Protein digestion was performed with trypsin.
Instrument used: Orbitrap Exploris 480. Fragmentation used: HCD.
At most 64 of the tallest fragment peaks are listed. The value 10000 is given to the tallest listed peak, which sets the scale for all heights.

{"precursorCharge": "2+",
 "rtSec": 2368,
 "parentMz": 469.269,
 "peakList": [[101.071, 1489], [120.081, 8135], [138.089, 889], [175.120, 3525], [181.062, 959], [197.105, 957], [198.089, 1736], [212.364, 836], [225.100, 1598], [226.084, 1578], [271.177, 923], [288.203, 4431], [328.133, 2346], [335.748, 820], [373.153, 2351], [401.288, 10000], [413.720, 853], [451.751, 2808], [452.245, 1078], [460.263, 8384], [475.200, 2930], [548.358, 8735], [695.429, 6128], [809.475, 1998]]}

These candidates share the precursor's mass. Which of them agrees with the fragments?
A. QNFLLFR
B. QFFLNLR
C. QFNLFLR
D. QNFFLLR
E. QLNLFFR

Candidate D.

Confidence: very strong
Assigned peaks: y1 (175.12), y2 (288.20), y3 (401.29), y4 (548.36), y5 (695.43), y6 (809.48), y2-NH3 (271.18), b2-H2O (225.10), b2-NH3 (226.08), b3-NH3 (373.15), a1 (101.07), p-H2O++ (460.26), immonium F (120.08)